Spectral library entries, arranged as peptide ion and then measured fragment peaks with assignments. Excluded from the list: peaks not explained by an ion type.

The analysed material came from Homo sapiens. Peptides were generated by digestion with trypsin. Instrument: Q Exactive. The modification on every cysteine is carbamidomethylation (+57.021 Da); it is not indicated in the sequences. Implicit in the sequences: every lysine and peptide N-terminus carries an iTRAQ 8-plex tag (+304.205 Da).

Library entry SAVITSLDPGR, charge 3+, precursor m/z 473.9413
158.0927 7 y(1)-NH3
175.1190 34 y(1)
305.2093 17 intact tag
312.1672 10 y(3)-NH3
329.1931 100 y(3)
392.2424 13 b(1)
435.2849 7 a(2)
445.2671 10 b(2)-H2O
463.2790 43 b(2)
534.3540 12 a(3)
562.3473 44 b(3)
644.3322 7 y(6)
745.3853 8 y(7)
758.4742 6 b(5)-H2O
Estimated probability: 99%

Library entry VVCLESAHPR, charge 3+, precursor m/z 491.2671
102.0554 17 imm. E
110.0716 100 imm. H
133.0430 29 imm. C(cam)
158.0925 9 y(1)-NH3
175.1190 34 y(1)
255.1446 10 y(2)-NH3
272.1714 27 y(2)
404.2770 73 b(1)
409.2318 7 y(3)
480.2683 8 y(4)
503.3457 34 b(2)
567.2987 27 y(5)
663.3759 13 b(3)
678.3318 9 y(6)-H2O
696.3421 25 y(6)
809.4250 10 y(7)
Estimated probability: 99%

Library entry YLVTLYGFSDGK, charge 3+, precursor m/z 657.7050
136.0758 100 imm. Y
177.1024 17 int. GF-CO
183.1130 11 int. VT-H2O
201.1239 5 int. VT
205.0973 6 int. GF
207.1133 5 int. FS-CO
221.0913 7 int. YG
235.1089 5 int. FS
305.2103 17 intact tag
440.2783 9 a(1)
451.3154 36 y(1)
468.2732 72 b(1)
508.3369 52 y(2)
553.3656 11 a(2)
581.3574 65 b(2)
623.3627 21 y(3)
652.4325 8 a(3)
680.4257 39 b(3)
710.3950 32 y(4)
763.4628 64 b(4)-H2O
781.4738 37 b(4)
857.4661 10 y(5)
866.5640 5 a(5)
876.5494 11 b(5)-H2O
894.5617 16 b(5)
914.4844 15 y(6)
1057.6163 5 b(6)
1114.6448 8 b(7)
Estimated probability: 99%

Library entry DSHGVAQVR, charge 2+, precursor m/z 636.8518
110.0716 27 imm. H
112.0876 14 imm. R-NH3
158.0921 18 y(1)-NH3
175.1189 94 y(1)
257.1597 12 y(2)-NH3
274.1856 10 y(2)
282.1167 11 int. SHG
305.2089 19 intact tag
351.1777 39 b(4)^2
400.7111 27 b(5)^2
420.2361 98 b(1)
436.2308 26 b(6)^2
473.2874 17 y(4)
500.2556 13 b(7)^2
507.2655 17 b(2)
616.3278 14 a(3)
627.8420 19 precursor-H2O^2
628.3323 15 precursor-NH3^2
629.3735 43 y(6)
644.3231 14 b(3)
701.3466 15 b(4)
766.4301 27 y(7)
772.4224 10 a(5)
800.4123 14 b(5)
853.4637 100 y(8)
Estimated probability: 99%

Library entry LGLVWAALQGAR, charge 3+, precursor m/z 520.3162
158.0925 14 y(1)-NH3
159.0915 100 imm. W
175.1194 28 y(1)
257.1232 4 int. QGA
303.1775 8 y(3)
305.2097 7 intact tag
329.1619 4 int. WAA
414.2119 5 y(4)-NH3
418.2916 21 b(1)
431.2340 8 y(4)
475.3151 68 b(2)
544.3190 32 y(5)
560.4006 29 a(3)
588.3979 63 b(3)
615.3582 46 y(6)
686.3911 39 y(7)
687.4793 32 b(4)
872.4683 21 y(8)
944.5922 4 b(6)
Estimated probability: 99%

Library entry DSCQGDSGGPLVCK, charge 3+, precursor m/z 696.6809
127.0866 9 int. GP-CO
133.0431 10 imm. C(cam)
155.0814 15 int. GP
183.1492 49 int. PL-CO
211.1440 27 int. PL
212.1029 8 int. GGP
268.1652 8 int. GPL
305.2102 14 intact tag
306.1767 11 y(2)^2
420.2362 54 b(1)
451.3152 49 y(1)
460.7785 10 y(5)^2
489.2597 6 b(2)-H2O
507.2690 19 b(2)
593.3312 6 y(2)-H2O
594.3195 7 y(2)-NH3
611.3456 100 y(2)
639.3022 8 a(3)
649.2855 6 b(3)-H2O
667.2993 19 b(3)
710.4138 44 y(3)
767.3648 6 a(4)
795.3588 22 b(4)
823.4995 8 y(4)
852.3760 10 b(5)
920.5499 8 y(5)
967.4066 20 b(6)
1054.4341 4 b(7)
1093.4576 5 b(8)-H2O
1111.4598 7 b(8)
1150.4727 9 b(9)-H2O
1168.4813 38 b(9)
Estimated probability: 99%